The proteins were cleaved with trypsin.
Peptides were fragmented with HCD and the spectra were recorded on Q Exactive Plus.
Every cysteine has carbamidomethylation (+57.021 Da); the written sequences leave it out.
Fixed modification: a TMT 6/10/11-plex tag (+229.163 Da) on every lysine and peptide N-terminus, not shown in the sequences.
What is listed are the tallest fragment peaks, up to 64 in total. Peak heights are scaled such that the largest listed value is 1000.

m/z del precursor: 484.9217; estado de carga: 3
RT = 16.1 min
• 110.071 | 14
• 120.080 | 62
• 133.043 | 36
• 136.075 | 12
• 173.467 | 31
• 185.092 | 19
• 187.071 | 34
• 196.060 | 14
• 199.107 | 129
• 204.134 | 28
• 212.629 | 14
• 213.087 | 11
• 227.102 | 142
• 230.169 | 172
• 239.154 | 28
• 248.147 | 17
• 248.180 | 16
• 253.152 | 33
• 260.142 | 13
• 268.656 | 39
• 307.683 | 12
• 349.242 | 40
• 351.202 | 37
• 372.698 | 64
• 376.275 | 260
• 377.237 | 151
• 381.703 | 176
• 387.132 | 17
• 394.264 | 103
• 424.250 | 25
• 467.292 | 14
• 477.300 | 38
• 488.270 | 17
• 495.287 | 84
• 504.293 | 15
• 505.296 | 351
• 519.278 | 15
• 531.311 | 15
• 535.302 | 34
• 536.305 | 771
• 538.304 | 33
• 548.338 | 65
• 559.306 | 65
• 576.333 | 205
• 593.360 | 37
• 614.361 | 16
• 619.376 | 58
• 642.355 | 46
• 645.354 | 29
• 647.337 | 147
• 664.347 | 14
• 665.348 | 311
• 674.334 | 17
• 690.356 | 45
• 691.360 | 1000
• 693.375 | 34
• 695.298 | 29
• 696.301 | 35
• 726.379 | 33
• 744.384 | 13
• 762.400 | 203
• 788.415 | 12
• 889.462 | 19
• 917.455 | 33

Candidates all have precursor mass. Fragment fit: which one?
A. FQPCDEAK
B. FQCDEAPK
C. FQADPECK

(C)

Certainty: 99%
Peaks accounted for:
120.080	immonium F
133.043	immonium C(cam)
185.092	internal DP-CO
187.071	internal AD
199.107	internal PE-CO
213.087	internal DP
227.102	internal PE
230.169	whole tag
260.142	y2-NH3(2+)
268.656	y2(2+)
349.242	a1
372.698	y4-H2O(2+)
376.275	y1
377.237	b1
381.703	y4(2+)
387.132	internal PEC
477.300	a2
488.270	b2-NH3
505.296	b2
519.278	y2-NH3
536.305	y2
548.338	a3
559.306	b3-NH3
576.333	b3
647.337	y3-H2O
665.348	y3
674.334	b4-NH3
691.360	b4
744.384	y4-H2O
762.400	y4
788.415	b5
889.462	a6
917.455	b6